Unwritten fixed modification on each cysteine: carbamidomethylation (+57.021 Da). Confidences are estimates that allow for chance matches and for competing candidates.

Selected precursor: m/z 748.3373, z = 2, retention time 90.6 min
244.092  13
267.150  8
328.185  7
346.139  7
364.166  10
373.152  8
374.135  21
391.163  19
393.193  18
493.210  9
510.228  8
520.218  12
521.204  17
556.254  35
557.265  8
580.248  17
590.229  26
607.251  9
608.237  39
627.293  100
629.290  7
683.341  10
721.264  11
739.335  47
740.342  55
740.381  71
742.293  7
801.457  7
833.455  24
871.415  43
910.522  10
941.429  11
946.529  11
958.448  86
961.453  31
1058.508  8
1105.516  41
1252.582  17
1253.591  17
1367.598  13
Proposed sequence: QDFFAM[Oxidation]IAYMSR, probability 0.99
Modifications: oxidation on M6
Formula: C67H98N16O19S2
Calculated mass: 1494.6636 Da
Precursor error: -2.3 ppm
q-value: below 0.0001
Order taken from the database: A5-M6, M10-R12
Peak annotations:
244.092  13 (b2)
267.150  8 (?)
328.185  7 (?)
346.139  7 (?)
364.166  10 (?)
373.152  8 (b3-H2O)
374.135  21 (b3-NH3)
391.163  19 (b3)
393.193  18 (y3)
493.210  9 (?)
510.228  8 (?)
520.218  12 (b4-H2O)
521.204  17 (b4-NH3)
556.254  35 (y4)
557.265  8 (?)
580.248  17 (?)
590.229  26 (?)
607.251  9 (?)
608.237  39 (?)
627.293  100 (y5)
629.290  7 (?)
683.341  10 (?)
721.264  11 (?)
739.335  47 (p-H2O 2+)
740.342  55 (?)
740.381  71 (y6)
742.293  7 (?)
801.457  7 (?)
833.455  24 (?)
871.415  43 (?)
910.522  10 (?)
941.429  11 (y8-NH3)
946.529  11 (?)
958.448  86 (y8)
961.453  31 (?)
1058.508  8 (?)
1105.516  41 (y9)
1252.582  17 (y10)
1253.591  17 (y10 M+1)
1367.598  13 (y11)

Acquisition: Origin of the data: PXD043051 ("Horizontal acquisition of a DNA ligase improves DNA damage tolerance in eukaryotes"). This one is from Adineta vaga. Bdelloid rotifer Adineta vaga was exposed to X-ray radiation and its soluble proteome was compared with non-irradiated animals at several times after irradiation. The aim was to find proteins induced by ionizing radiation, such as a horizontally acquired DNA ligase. Sample conditions: material: whole animal soluble protein extract. The digesting enzyme was trypsin. Acquisition was done on timsTOF Pro.